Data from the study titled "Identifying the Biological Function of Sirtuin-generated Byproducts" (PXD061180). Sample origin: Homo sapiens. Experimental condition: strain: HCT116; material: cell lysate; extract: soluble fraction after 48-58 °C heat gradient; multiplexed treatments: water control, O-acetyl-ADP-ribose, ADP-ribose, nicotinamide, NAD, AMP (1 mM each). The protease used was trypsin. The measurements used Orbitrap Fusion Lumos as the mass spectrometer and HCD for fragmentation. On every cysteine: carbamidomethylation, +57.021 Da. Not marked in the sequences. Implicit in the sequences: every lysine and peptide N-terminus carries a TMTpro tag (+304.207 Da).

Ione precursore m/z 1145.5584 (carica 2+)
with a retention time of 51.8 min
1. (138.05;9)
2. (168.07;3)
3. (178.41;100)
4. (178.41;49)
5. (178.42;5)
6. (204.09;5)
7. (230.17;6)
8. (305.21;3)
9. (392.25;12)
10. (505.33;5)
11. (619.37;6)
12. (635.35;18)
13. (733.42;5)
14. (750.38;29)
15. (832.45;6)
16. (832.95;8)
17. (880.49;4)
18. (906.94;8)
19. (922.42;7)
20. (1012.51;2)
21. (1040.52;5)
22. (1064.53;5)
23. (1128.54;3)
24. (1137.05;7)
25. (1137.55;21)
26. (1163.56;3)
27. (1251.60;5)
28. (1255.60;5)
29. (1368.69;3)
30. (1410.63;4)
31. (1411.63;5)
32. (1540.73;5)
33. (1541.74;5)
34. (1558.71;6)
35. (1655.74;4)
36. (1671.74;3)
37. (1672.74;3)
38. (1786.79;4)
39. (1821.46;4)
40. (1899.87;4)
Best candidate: SLNNFCSQIGDDRPISY (near certain, 99%)
Modified residues: only the fixed ones | Monoisotopic mass: 2289.1020 Da | Backbone bonds with an ion: 11 of 16 | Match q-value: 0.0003 | Species: Homo sapiens | Precursor neutral mass: 2289.102 Da | Cleavage: one end was not made by the enzyme | Stretches of unproven order: G10-D11, R13-Y17
Assignments:
1. (138.05;9) = ?
2. (168.07;3) = ?
3. (178.41;100) = ?
4. (178.41;49) = ?
5. (178.42;5) = ?
6. (204.09;5) = ?
7. (230.17;6) = ?
8. (305.21;3) = whole tag
9. (392.25;12) = b1
10. (505.33;5) = b2
11. (619.37;6) = b3
12. (635.35;18) = y5
13. (733.42;5) = b4
14. (750.38;29) = y6
15. (832.45;6) = ?
16. (832.95;8) = ?
17. (880.49;4) = b5
18. (906.94;8) = ?
19. (922.42;7) = y8
20. (1012.51;2) = ?
21. (1040.52;5) = b6
22. (1064.53;5) = ?
23. (1128.54;3) = ?
24. (1137.05;7) = parent-NH3 2+
25. (1137.55;21) = ?
26. (1163.56;3) = y10
27. (1251.60;5) = ?
28. (1255.60;5) = b8
29. (1368.69;3) = b9
30. (1410.63;4) = y12
31. (1411.63;5) = y12 isotope
32. (1540.73;5) = b11
33. (1541.74;5) = b11 isotope
34. (1558.71;6) = ?
35. (1655.74;4) = ?
36. (1671.74;3) = y14
37. (1672.74;3) = y14 isotope
38. (1786.79;4) = ?
39. (1821.46;4) = ?
40. (1899.87;4) = ?